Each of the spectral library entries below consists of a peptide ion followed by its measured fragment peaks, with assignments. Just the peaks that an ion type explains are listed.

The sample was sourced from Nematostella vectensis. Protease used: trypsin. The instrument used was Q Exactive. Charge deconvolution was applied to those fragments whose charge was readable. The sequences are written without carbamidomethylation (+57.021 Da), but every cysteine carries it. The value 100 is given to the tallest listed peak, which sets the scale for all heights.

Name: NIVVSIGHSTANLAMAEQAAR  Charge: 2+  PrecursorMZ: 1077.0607
{175.119, 2} = y1
{200.139, 4} = a2
{228.134, 7} = b2
{327.202, 9} = b3
{426.271, 2} = b4
{445.251, 2} = y4
{495.291, 2} = b5-18
{513.303, 2} = b5
{608.377, 2} = b6-18
{645.335, 1} = y6
{776.371, 2} = y7
{820.465, 1} = b8
{907.499, 1} = b9
{1068.054, 8} = precursor-18^2
{1074.532, 2} = y10
{1145.568, 2} = y11
{1246.621, 5} = y12
{1333.656, 9} = y13
{1470.715, 9} = y14
{1527.729, 18} = y15
{1727.849, 14} = y17
{1826.912, 7} = y18
{1925.984, 5} = y19
{2153.111, 100} = precursor
Confidence in the match: 99%

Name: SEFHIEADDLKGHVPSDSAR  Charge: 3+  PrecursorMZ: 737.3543
{167.093, 26} = int. GH-28
{175.119, 13} = y1
{189.088, 4} = a2
{195.087, 6} = int. GH
{217.080, 6} = b2
{223.156, 4} = int. HI-28
{237.134, 5} = int. HV
{243.134, 11} = int. IE
{251.151, 9} = int. HI
{294.156, 4} = int. GHV
{333.187, 12} = y3
{501.209, 29} = b4
{527.270, 5} = y10^2
{583.814, 6} = y11^2
{586.296, 6} = a5
{614.290, 21} = b5
{632.299, 100} = y6
{731.364, 18} = y7
{868.421, 6} = y8
{907.423, 4} = y9-18
{923.958, 4} = y17^2
{925.445, 22} = y9
{997.487, 5} = y18^2
{1044.429, 5} = b9
{1578.753, 21} = b14
{1596.762, 25} = y15
{1709.842, 38} = y16
{1846.889, 10} = y17
Confidence in the match: 99%

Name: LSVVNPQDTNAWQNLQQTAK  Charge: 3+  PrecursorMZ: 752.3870
{159.092, 90} = immonium W
{201.124, 22} = b2
{282.181, 45} = b3-18
{300.192, 18} = b3
{319.197, 19} = y3
{341.145, 26} = int. PQD
{447.257, 19} = y4
{575.316, 31} = y5
{627.273, 28} = int. PQDTNA
{688.396, 26} = y6
{802.439, 100} = y7
{913.479, 35} = y8-17
{930.502, 74} = y8
{1116.580, 48} = y9
{1139.557, 28} = b11
{1187.616, 15} = y10
{1725.818, 21} = y15-17
{1742.840, 35} = y15
Confidence in the match: 99%

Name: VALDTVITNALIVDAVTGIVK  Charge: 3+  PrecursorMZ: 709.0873
{147.113, 10} = y1
{171.113, 32} = b2
{173.129, 7} = int. TV-28
{201.124, 14} = int. TV
{272.160, 11} = int. AVT
{286.137, 13} = int. VDA
{328.187, 7} = int. IVD
{399.223, 8} = b4
{416.285, 10} = y4
{500.278, 23} = b5
{517.336, 10} = y5
{581.333, 10} = b6-18
{599.337, 13} = b6
{616.404, 8} = y6
{687.438, 10} = y7
{802.469, 76} = y8
{901.534, 100} = y9
{980.537, 8} = b10-18
{998.551, 55} = b10
{1014.617, 49} = y10
{1127.710, 7} = y11
Confidence in the match: 99%